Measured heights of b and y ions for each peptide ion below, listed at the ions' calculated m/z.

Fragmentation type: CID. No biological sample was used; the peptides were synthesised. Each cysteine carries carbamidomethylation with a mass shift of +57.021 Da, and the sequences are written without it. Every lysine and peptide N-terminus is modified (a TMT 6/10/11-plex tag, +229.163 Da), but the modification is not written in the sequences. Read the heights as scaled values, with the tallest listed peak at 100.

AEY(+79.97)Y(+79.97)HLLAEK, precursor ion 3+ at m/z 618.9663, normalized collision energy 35
```text
(288.681 7%) y3++;
(301.207 3%) b1+;
(376.276 38%) y1+;
(401.765 1%) y5++;
(430.250 4%) b2+;
(470.295 1%) y6++;
(505.318 35%) y2+;
(527.188 100%) b5++;
(576.355 76%) y3+;
(583.730 87%) b6++;
(591.810 10%) y7++;
(640.272 37%) b7++;
(673.280 2%) b3+;
(675.790 34%) b8++;
(689.440 63%) y4+;
(713.325 4%) y8++;
(740.312 18%) b9++;
(802.524 15%) y5+;
(916.309 3%) b4+;
(1053.368 4%) b5+
```

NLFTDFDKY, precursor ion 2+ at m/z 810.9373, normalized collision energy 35
```text
(344.213 22%) b1+;
(457.297 22%) b2+;
(458.734 4%) y5++;
(539.339 100%) y2+;
(604.366 20%) b3+;
(639.334 1%) y8++;
(654.366 6%) y3+;
(705.413 8%) b4+;
(720.400 41%) b8++;
(801.434 40%) y4+;
(820.440 52%) b5+;
(916.461 11%) y5+;
(967.509 5%) b6+;
(1017.509 22%) y6+;
(1082.536 76%) b7+;
(1164.578 22%) y7+;
(1277.661 10%) y8+
```

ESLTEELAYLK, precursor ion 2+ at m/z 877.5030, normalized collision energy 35
```text
(359.213 30%) b1+;
(376.276 74%) y1+;
(418.776 2%) y5++;
(446.245 33%) b2+;
(489.360 54%) y2+;
(559.329 33%) b3+;
(598.342 3%) y8++;
(652.423 83%) y3+;
(660.377 34%) b4+;
(698.400 3%) y10++;
(723.460 82%) y4+;
(789.419 59%) b5+;
(836.544 67%) y5+;
(918.462 100%) b6+;
(965.587 50%) y6+;
(1031.546 76%) b7+;
(1094.630 34%) y7+;
(1102.583 100%) b8+;
(1195.677 58%) y8+;
(1265.646 54%) b9+;
(1308.761 14%) y9+;
(1378.730 33%) b10+;
(1395.793 34%) y10+
```

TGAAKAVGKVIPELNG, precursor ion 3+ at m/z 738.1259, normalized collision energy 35
```text
(303.166 2%) y3+;
(331.218 2%) b1+;
(388.239 2%) b2+;
(444.289 7%) b5++;
(459.276 2%) b3+;
(479.808 9%) b6++;
(529.262 28%) y5+;
(530.314 12%) b4+;
(549.840 2%) y8++;
(557.853 4%) b8++;
(578.350 2%) y9++;
(627.885 17%) y10++;
(642.346 7%) y6+;
(663.403 5%) y11++;
(786.016 54%) b10++;
(842.032 9%) y12++;
(842.558 100%) b11++;
(877.551 3%) y13++;
(887.571 2%) b5+;
(913.069 2%) y14++;
(941.580 8%) y15++;
(955.606 12%) b13++;
(958.609 3%) b6+;
(1012.148 5%) b14++;
(1057.677 2%) b7+;
(1114.698 1%) b8+;
(1155.693 4%) y9+;
(1254.762 1%) y10+;
(1325.799 1%) y11+
```

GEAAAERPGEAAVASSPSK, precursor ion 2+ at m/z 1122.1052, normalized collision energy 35
```text
(376.276 11%) y1+;
(416.234 10%) b2+;
(463.308 3%) y2+;
(487.271 9%) b3+;
(558.308 14%) b4+;
(560.361 52%) y3+;
(599.307 5%) b10++;
(616.838 2%) y11++;
(629.346 12%) b5+;
(647.393 22%) y4+;
(670.344 3%) b12++;
(719.878 7%) b13++;
(734.425 26%) y5+;
(743.415 31%) y13++;
(755.397 7%) b14++;
(758.388 24%) b6+;
(798.913 9%) b15++;
(805.462 29%) y6+;
(807.936 5%) y14++;
(842.429 8%) b16++;
(843.455 4%) y15++;
(878.973 8%) y16++;
(890.955 3%) b17++;
(904.530 10%) y7+;
(914.489 100%) b7+;
(934.471 3%) b18++;
(975.567 11%) y8+;
(979.013 4%) y18++;
(1011.542 1%) b8+;
(1046.604 36%) y9+;
(1068.564 6%) b9+;
(1175.647 2%) y10+;
(1197.606 35%) b10+;
(1232.668 3%) y11+;
(1268.643 7%) b11+;
(1329.721 38%) y12+;
(1339.680 6%) b12+;
(1438.749 22%) b13+;
(1485.822 14%) y13+;
(1509.786 15%) b14+;
(1596.818 12%) b15+;
(1614.865 6%) y14+;
(1683.850 25%) b16+;
(1685.902 12%) y15+;
(1756.939 3%) y16+;
(1827.976 3%) y17+;
(1867.935 5%) b18+
```

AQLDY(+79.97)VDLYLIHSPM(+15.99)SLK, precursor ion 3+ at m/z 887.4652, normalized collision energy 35
```text
(301.207 4%) b1+;
(376.276 27%) y1+;
(410.744 4%) y5++;
(429.266 8%) b2+;
(454.260 3%) y6++;
(489.360 7%) y2+;
(522.789 27%) y7++;
(542.350 6%) b3+;
(576.392 9%) y3+;
(579.331 7%) y8++;
(635.873 8%) y9++;
(657.377 27%) b4+;
(717.405 7%) y10++;
(723.427 4%) y4+;
(773.947 25%) y11++;
(820.480 100%) y5+;
(831.460 7%) y12++;
(877.442 35%) b12++;
(900.407 13%) b5+;
(907.512 68%) y6+;
(920.958 91%) b13++;
(969.484 4%) b14++;
(999.475 9%) b6+;
(1002.509 19%) y14++;
(1043.002 5%) b15++;
(1044.571 45%) y7+;
(1060.023 5%) y15++;
(1086.518 1%) b16++;
(1114.502 75%) b7+;
(1116.565 16%) y16++;
(1143.060 2%) b17++;
(1157.655 12%) y8+;
(1227.586 36%) b8+;
(1270.739 4%) y9+;
(1390.649 22%) b9+;
(1503.733 21%) b10+;
(1546.886 1%) y11+;
(1616.817 36%) b11+
```

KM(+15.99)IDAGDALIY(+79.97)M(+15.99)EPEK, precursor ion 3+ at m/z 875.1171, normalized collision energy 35
```text
(294.218 1%) b1++;
(301.689 3%) y3++;
(376.276 45%) y1+;
(424.277 1%) b3++;
(439.728 4%) y5++;
(481.791 20%) b4++;
(505.318 5%) y2+;
(517.309 5%) b5++;
(545.820 1%) b6++;
(561.243 4%) y6++;
(587.428 9%) b1+;
(602.371 100%) y3+;
(603.334 77%) b7++;
(617.785 7%) y7++;
(638.852 36%) b8++;
(674.327 7%) y8++;
(695.394 74%) b9++;
(709.846 6%) y9++;
(731.414 20%) y4+;
(734.464 10%) b2+;
(751.936 46%) b10++;
(767.359 4%) y10++;
(795.870 36%) y11++;
(831.388 41%) y12++;
(847.548 59%) b3+;
(878.449 5%) y5+;
(888.902 9%) y13++;
(945.444 5%) y14++;
(946.969 17%) b12++;
(962.575 13%) b4+;
(1011.490 74%) b13++;
(1018.962 4%) y15++;
(1033.612 7%) b5+;
(1060.016 5%) b14++;
(1090.633 7%) b6+;
(1121.479 32%) y6+;
(1124.538 20%) b15++;
(1205.660 7%) b7+;
(1234.563 18%) y7+;
(1276.697 12%) b8+;
(1347.647 6%) y8+;
(1389.781 12%) b9+;
(1418.684 16%) y9+;
(1502.865 5%) b10+;
(1590.732 11%) y11+;
(1661.770 5%) y12+
```

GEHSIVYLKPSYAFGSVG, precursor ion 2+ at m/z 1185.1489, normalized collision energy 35
```text
(416.234 14%) b2+;
(466.230 2%) y5+;
(537.267 1%) y6+;
(553.293 14%) b3+;
(621.340 3%) y10++;
(640.325 26%) b4+;
(677.882 1%) y11++;
(700.330 4%) y7+;
(743.445 97%) b9++;
(753.409 43%) b5+;
(759.414 2%) y12++;
(787.362 2%) y8+;
(791.971 6%) b10++;
(808.948 5%) y13++;
(835.488 13%) b11++;
(852.478 66%) b6+;
(865.490 3%) y14++;
(884.415 29%) y9+;
(909.006 2%) y15++;
(917.019 49%) b12++;
(952.538 81%) b13++;
(977.535 50%) y16++;
(1015.541 55%) b7+;
(1026.072 72%) b14++;
(1042.057 2%) y17++;
(1054.583 62%) b15++;
(1098.099 65%) b16++;
(1128.625 58%) b8+;
(1147.633 67%) b17++;
(1241.673 56%) y10+;
(1354.757 22%) y11+;
(1485.883 100%) b9+;
(1517.820 43%) y12+;
(1616.889 22%) y13+;
(1669.968 2%) b11+;
(1729.973 6%) y14+;
(1817.005 8%) y15+;
(1833.031 1%) b12+;
(1904.068 1%) b13+;
(1954.064 7%) y16+
```

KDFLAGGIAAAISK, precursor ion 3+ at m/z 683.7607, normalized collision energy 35
```text
(351.731 12%) b2++;
(376.276 14%) y1+;
(425.265 4%) b3++;
(463.308 43%) y2+;
(481.807 5%) b4++;
(517.326 12%) b5++;
(545.837 10%) b6++;
(574.347 31%) b7++;
(576.392 34%) y3+;
(630.889 74%) b8++;
(647.429 32%) y4+;
(666.408 76%) b9++;
(702.455 80%) b2+;
(718.466 28%) y5+;
(737.445 100%) b11++;
(789.503 28%) y6+;
(793.987 42%) b12++;
(837.503 27%) b13++;
(902.587 2%) y7+;
(959.609 2%) y8+;
(962.608 2%) b4+;
(1016.630 4%) y9+;
(1033.645 2%) b5+;
(1087.667 2%) y10+;
(1147.688 2%) b7+;
(1260.772 1%) b8+;
(1347.820 2%) y12+
```

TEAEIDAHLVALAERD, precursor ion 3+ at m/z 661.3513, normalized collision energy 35
```text
(290.146 4%) y2+;
(419.188 5%) y3+;
(490.226 17%) y4+;
(512.283 8%) y9++;
(531.298 1%) b3+;
(547.801 30%) y10++;
(548.777 100%) b8++;
(603.310 22%) y5+;
(605.319 94%) b9++;
(654.854 14%) b10++;
(674.347 40%) y6+;
(690.372 24%) b11++;
(746.914 6%) b12++;
(773.415 77%) y7+;
(782.433 5%) b13++;
(846.954 6%) b14++;
(886.499 40%) y8+;
(888.451 44%) b6+;
(959.488 40%) b7+;
(1023.558 3%) y9+;
(1096.547 1%) b8+
```